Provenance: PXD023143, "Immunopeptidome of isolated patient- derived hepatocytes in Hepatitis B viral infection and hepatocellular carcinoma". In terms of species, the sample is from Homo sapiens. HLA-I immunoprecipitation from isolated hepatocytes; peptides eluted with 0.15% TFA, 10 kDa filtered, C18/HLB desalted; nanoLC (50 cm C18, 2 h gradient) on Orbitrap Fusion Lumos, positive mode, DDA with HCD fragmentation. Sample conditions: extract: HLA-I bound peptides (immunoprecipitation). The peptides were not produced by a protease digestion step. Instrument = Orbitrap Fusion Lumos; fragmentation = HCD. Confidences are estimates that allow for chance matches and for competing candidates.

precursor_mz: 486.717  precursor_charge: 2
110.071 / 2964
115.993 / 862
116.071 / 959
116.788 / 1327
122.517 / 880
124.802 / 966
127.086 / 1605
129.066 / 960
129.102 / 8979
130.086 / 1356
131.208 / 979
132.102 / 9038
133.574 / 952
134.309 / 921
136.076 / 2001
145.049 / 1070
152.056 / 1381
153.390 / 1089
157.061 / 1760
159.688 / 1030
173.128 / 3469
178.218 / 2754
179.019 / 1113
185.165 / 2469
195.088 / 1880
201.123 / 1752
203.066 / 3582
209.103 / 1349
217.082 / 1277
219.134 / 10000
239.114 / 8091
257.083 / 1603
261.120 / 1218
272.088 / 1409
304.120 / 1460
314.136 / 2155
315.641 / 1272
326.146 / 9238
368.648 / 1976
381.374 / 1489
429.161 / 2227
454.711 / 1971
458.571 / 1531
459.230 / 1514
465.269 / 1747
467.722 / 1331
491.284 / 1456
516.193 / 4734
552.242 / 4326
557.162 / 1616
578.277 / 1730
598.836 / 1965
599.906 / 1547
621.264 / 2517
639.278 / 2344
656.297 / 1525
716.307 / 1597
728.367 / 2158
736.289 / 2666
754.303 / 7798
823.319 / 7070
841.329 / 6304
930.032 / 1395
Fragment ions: 132.10 y1, 219.13 y2, 239.11 b2, 326.15 b3, 552.24 b5, 639.28 b6, 754.30 b7, 841.33 b8, 201.12 y2-H2O, 716.31 y7-H2O, 621.26 b6-H2O, 736.29 b7-H2O, 368.65 b7-H2O 2+, 823.32 b8-H2O, 203.07 int SD, 217.08 int ES, 314.14 int SPE, 429.16 int PESD, 516.19 int PESDS, 110.07 Imm-H
Potential peptides:
#1 THSPESDSI (0.99)
Modifications: none | Elemental formula: C39H61N11O18 | Theoretical neutral mass: 971.4196 Da | Intensity explained: 56% | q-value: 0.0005 | Order not shown by the fragments: T1-H2, P4-E5